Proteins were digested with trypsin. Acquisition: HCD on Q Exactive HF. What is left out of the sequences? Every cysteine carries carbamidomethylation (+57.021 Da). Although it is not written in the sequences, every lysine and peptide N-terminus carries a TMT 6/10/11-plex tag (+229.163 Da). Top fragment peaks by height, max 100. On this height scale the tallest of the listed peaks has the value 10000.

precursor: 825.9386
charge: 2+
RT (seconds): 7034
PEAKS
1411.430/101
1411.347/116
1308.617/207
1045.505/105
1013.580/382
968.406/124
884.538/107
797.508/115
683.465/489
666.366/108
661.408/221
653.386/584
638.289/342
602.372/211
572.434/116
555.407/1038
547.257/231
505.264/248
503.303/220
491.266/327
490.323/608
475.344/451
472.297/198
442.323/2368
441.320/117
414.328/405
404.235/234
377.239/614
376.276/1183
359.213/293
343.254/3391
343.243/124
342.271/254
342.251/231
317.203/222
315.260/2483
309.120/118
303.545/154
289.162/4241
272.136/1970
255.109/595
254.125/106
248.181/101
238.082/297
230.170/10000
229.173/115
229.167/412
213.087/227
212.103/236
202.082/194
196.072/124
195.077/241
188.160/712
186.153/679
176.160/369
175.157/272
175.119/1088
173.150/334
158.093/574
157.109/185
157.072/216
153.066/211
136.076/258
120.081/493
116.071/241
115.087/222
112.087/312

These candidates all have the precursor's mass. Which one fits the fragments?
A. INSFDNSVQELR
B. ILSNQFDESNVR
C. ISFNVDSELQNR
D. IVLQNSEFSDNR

D, namely IVLQNSEFSDNR. Count the b and y ions that match: 3 for A, 3 for B, 4 for C and 12 for D.

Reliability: 99%
Identified fragments:
* 175.12 = y1 +R
* 289.16 = y2 +N
* 638.29 = y5 +FSD
* 968.41 = y8 +NSE
* 1308.62 = y11 +VLQ
* 343.25 = b1 +I
* 442.32 = b2 +V
* 555.41 = b3 +L
* 683.47 = b4 +Q
* 797.51 = b5 +N
* 884.54 = b6 +S
* 1013.58 = b7 +E
* 157.11 = y1-H2O
* 158.09 = y1-NH3
* 272.14 = y2-NH3
* 315.26 = a1
* 414.33 = a2
* 202.08 = int NS
* 112.09 = Imm-R-NH3
* 120.08 = Imm-F
* 230.17 = intact tag